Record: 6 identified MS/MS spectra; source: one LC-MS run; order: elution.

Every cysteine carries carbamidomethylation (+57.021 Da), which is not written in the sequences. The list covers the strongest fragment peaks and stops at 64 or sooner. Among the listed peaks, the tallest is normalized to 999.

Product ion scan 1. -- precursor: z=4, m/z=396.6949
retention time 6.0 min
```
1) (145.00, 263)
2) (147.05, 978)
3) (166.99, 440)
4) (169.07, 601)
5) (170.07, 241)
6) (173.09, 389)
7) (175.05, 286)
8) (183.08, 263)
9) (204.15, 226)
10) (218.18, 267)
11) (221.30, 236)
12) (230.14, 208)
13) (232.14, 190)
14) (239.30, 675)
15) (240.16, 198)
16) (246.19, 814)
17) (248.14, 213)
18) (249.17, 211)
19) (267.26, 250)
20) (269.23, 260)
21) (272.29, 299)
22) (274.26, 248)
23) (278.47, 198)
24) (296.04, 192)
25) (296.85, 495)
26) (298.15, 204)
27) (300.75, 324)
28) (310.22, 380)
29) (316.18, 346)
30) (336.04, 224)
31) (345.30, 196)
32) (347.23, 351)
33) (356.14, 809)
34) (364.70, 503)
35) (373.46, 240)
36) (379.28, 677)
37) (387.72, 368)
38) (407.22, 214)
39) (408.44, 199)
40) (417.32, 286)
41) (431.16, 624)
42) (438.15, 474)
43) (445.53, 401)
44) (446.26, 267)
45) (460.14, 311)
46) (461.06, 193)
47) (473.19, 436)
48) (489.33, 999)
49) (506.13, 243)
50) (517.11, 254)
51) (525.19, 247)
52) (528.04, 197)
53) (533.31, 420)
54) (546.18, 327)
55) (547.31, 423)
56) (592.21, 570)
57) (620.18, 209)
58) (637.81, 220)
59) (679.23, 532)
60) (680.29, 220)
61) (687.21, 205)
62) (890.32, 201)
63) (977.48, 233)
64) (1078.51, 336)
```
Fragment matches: y1 +K = 147.05 | y2 +G = 204.15 | y7^2+ = 417.32 | y8 +G = 890.32 | y8^2+ = 445.53 | y9 +S = 977.48 | y9^2+ = 489.33 | y10 +T = 1078.51 | y12^2+ +PV = 637.81 | b2 +AT = 173.09 | b3 +H = 310.22 | b4 +P = 407.22 | b5 +V = 506.13 | a2 = 145.00
Best hit: ATHPVTSGSERPCGK
ID confidence: confident
Competing matches: n/a
Modifications: only the fixed ones
Calculated mass: 1582.7522 Da
Bond coverage: 9 of 14

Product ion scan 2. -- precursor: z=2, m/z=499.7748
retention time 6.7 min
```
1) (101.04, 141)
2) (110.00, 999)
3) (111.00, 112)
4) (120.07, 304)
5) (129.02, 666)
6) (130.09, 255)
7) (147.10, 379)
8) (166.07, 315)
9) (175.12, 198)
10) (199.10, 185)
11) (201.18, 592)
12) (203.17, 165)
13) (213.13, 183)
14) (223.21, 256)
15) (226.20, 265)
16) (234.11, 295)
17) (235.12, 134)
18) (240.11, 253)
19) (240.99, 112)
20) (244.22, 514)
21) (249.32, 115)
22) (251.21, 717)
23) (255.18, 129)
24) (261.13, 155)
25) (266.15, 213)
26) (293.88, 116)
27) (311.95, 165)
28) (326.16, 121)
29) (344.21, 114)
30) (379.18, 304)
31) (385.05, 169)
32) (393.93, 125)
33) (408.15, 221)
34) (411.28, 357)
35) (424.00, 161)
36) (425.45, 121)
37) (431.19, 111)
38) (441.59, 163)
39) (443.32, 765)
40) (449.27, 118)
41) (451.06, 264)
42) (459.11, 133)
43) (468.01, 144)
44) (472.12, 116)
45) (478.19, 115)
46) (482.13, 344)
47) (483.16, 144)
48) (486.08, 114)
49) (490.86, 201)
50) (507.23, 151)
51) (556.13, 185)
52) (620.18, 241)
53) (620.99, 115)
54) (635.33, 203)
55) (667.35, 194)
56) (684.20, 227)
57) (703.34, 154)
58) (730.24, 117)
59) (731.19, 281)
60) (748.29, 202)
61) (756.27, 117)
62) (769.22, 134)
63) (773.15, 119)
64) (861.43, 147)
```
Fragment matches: y1 +K = 147.10 | y2 +N = 261.13 | y3 +M(ox) = 408.15 | y4 +V = 507.23 | y5 +L = 620.18 | y6 +Q = 748.29 | y7^2+ +H = 443.32 | b2 +LH = 251.21 | b3 +Q = 379.18 | y1-H2O = 129.02 | a2 = 223.21 | prec-H2O^2+ = 490.86 | immonium H = 110.00 | y5 isotope = 620.99
Best hit: LHQLVM(ox)NK
ID confidence: confident
Competing matches: n/a
Modifications: oxidation on M6
Calculated mass: 997.5379 Da
Bond coverage: 7 of 7

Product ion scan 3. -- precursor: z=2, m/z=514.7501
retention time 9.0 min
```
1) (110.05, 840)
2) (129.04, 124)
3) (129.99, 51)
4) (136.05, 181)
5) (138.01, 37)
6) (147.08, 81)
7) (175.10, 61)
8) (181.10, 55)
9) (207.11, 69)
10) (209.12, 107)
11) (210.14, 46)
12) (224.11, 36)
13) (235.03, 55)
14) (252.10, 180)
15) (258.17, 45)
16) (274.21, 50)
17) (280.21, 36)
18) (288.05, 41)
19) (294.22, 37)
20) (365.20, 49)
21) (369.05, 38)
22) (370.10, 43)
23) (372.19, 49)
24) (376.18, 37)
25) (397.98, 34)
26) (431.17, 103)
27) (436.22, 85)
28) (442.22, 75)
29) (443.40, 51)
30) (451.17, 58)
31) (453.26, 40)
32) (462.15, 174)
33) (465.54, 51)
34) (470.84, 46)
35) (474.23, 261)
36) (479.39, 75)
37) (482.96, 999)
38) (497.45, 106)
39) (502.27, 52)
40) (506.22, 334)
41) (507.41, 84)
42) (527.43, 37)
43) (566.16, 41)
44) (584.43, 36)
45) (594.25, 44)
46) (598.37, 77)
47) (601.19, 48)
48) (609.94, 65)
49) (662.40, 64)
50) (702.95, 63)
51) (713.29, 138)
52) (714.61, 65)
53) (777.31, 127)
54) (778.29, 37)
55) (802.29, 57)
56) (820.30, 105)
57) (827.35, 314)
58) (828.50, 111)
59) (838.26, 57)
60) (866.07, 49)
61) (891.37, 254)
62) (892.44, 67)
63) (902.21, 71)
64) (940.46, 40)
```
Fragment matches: y1 +R = 175.10 | y2 +L = 288.05 | y5 +NIM(ox) = 662.40 | y6 +D = 777.31 | y7 +N = 891.37 | b2 +HN = 252.10 | b5 +DNI = 594.25 | b2-NH3 = 235.03 | a2 = 224.11 | a6 = 713.29 | y6 isotope = 778.29 | y7 isotope = 892.44
Best hit: HNDNIM(ox)LR
ID confidence: confident
Competing matches: n/a
Modifications: oxidation on M6
Calculated mass: 1027.4869 Da
Bond coverage: 6 of 7

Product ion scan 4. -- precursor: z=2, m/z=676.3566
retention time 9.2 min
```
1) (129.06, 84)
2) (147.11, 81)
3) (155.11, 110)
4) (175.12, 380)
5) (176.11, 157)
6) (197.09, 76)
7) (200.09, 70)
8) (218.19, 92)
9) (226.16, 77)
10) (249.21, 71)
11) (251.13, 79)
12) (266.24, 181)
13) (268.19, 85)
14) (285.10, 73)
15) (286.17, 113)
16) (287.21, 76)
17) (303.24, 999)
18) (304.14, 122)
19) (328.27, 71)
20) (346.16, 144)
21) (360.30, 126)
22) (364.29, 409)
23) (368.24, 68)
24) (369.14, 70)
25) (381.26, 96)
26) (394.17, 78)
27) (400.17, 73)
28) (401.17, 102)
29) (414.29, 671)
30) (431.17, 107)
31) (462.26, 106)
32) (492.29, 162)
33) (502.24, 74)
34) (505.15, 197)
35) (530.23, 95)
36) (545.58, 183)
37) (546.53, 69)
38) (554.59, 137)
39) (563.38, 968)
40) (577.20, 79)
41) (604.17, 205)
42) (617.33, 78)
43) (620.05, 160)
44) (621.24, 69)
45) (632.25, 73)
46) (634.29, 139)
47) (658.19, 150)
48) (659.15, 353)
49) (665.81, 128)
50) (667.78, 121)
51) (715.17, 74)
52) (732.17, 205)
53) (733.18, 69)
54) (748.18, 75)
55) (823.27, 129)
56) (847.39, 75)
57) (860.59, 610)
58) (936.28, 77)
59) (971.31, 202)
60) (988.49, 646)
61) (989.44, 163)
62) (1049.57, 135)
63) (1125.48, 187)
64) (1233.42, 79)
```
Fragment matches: y1 +R = 175.12 | y2 +Q = 303.24 | y4 +SD = 505.15 | y5 +V = 604.17 | y6 +Q = 732.17 | y7 +Q = 860.59 | y8 +Q = 988.49 | y9 +H = 1125.48 | y9^2+ = 563.38 | y10^2+ +L = 620.05 | b3 +LLH = 364.29 | b4 +Q = 492.29 | b7 +QQV = 847.39 | b9 +SD = 1049.57 | y2-H2O = 285.10 | y2-NH3 = 286.17 | y3-H2O = 400.17 | y3-NH3 = 401.17 | b3-H2O = 346.16 | y6 isotope = 733.18 | y8 isotope = 989.44
Best hit: LLHQQQVSDQR
ID confidence: confident
Competing matches: n/a
Modifications: none
Calculated mass: 1350.7004 Da
Bond coverage: 9 of 10

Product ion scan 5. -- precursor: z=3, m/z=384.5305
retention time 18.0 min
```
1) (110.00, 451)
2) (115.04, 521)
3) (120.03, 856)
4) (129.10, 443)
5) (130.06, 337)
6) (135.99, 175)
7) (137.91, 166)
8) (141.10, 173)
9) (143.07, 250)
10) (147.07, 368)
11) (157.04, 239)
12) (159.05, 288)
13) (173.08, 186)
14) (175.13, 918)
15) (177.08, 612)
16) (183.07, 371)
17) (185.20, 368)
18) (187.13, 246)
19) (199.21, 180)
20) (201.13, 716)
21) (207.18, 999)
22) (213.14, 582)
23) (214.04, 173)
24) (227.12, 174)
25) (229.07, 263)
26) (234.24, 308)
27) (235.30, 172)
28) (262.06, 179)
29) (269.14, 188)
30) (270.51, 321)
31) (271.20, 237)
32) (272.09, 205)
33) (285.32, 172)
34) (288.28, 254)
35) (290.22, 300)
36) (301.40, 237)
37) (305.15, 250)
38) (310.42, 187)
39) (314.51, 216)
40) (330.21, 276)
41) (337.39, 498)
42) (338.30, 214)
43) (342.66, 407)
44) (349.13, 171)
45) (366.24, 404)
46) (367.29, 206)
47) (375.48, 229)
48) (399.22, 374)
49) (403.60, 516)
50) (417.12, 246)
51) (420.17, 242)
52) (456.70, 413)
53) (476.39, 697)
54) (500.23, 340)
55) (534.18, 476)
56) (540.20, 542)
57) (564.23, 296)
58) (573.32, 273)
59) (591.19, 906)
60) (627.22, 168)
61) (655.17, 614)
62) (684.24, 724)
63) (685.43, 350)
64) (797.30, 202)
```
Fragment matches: y1 +R = 175.13 | y2 +D = 290.22 | y4 +HL = 540.20 | y5 +S = 627.22 | y5^2+ = 314.51 | y6 +G = 684.24 | y6^2+ = 342.66 | y6^3+ = 229.07 | y7 +L = 797.30 | y7^2+ = 399.22 | y8^2+ +D = 456.70 | y9^3+ +P = 337.39 | b2 +AA = 143.07 | b8^2+ = 375.48 | y1-H2O = 157.04 | a2 = 115.04 | y8^3+ or y5-H2O^2+ = 305.15 | immonium H = 110.00 | y6 isotope = 685.43
Best hit: AAPDLGSHLDR
ID confidence: confident
Competing matches: n/a
Modifications: none
Calculated mass: 1150.5731 Da
Bond coverage: 9 of 10

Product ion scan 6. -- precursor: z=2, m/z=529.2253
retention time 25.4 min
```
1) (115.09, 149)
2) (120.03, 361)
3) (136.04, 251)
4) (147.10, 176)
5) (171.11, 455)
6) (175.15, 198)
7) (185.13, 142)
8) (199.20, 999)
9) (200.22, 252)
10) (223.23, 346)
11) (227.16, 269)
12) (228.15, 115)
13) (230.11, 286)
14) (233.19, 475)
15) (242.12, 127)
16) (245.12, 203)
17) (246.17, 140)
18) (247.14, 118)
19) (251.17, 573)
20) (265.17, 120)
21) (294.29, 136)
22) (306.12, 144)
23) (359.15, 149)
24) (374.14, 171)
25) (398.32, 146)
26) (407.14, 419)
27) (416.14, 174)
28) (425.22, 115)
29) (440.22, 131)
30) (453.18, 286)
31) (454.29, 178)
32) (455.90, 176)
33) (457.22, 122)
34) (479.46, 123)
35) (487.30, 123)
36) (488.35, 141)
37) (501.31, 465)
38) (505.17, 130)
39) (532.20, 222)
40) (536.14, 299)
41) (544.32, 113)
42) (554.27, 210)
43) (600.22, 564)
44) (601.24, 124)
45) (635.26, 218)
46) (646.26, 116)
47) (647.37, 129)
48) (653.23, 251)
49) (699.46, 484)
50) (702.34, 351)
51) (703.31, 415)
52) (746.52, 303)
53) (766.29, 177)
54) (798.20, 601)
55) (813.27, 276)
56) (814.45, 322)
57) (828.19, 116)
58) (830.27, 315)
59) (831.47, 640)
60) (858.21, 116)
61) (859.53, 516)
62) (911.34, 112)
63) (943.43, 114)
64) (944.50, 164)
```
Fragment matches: y1 +R = 175.15 | y2 +M = 306.12 | y3 +F = 453.18 | y4 +M(ox) = 600.22 | y5 +V = 699.46 | y6 +E = 828.19 | y7 +D = 943.43 | b2 +GG = 115.09 | b3 +D = 230.11 | b4 +E = 359.15 | b5-H2O = 440.22 | immonium F = 120.03 | y4 isotope = 601.24
Best hit: GGDEVM(ox)FMR
ID confidence: fairly confident
Competing matches: n/a
Modifications: oxidation on M6
Calculated mass: 1056.4369 Da
Bond coverage: 7 of 8

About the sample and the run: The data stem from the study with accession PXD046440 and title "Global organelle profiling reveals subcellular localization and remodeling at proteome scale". Organisms in this study: Homo sapiens and Human coronavirus OC43. The study maps the subcellular location of human proteins by immuno-capture of organelles and subcellular structures from HEK293 cells carrying CRISPR-introduced endogenous tags, followed by mass spectrometry. It also profiles how protein localization changes after infection with coronavirus OC43. A centrifugation-based nuclear/organelle/cytosol fractionation complements the immunoprecipitations. Recorded for this sample: strain: HEK293; material: cells. Protein digestion was performed with trypsin. Peptides were fragmented with HCD and the spectra were recorded on Orbitrap Fusion Lumos. Low-resolution MS/MS; allow 0.5 m/z on fragment masses.